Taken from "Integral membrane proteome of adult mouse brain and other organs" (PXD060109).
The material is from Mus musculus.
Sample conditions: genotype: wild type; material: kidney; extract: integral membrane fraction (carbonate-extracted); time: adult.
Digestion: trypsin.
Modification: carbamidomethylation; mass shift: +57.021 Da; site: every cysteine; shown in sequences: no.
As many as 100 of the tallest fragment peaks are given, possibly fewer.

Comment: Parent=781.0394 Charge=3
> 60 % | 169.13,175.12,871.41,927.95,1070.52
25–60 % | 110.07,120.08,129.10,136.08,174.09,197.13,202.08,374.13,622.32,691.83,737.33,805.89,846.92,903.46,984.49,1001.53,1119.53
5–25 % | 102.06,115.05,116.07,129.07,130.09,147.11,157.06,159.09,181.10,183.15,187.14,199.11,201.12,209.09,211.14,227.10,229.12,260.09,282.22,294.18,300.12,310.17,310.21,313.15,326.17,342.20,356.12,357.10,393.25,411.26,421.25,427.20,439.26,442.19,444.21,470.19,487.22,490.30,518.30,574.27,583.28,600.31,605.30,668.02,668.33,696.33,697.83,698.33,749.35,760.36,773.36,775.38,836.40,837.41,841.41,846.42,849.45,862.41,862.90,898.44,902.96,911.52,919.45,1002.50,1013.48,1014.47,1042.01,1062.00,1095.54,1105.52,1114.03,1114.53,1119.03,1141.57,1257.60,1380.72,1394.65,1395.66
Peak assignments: 102.06: imm(E) | 110.07: imm(H) | 120.08: imm(F) | 136.08: imm(Y) | 174.09: a2 | 175.12: y1 | 201.12: int DL-CO | 202.08: b2 | 229.12: int DL | 260.09: int SGD | 342.20: int DLL | 356.12: b4-H2O | 357.10: b4-NH3 | 374.13: b4 | 427.20: y3 | 487.22: b5 | 574.27: y4 | 583.28: b6-NH3 | 691.83: y10^2 | 737.33: y5 | 749.35: y11^2 | 805.89: y12^2 | 836.40: y6 | 871.41: y13^2 | 927.95: y14^2 | 984.49: y15^2 | 1042.01: y16^2 | 1062.00: y17-NH3^2 | 1070.52: y17^2 | 1105.52: y18-NH3^2 | 1114.03: y18^2 | 1114.53: y18^2+i
Candidates, best first:
1. NSGDLLMIDRENFVYFHDR (99%)
PTMs: none | Chemical formula: C103H153N29O32S | Calculated monoisotopic mass: 2340.0957 Da | Error: +0.3 ppm | Share of listed intensity explained: 48% | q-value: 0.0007 | From protein: Long-chain fatty acid transport protein 2 (Slc27a2, O35488) | Observed mass: 2340.096 Da | Specificity: one end was not made by the enzyme | Order not fixed by the main ion series: R10-F13, H17-D18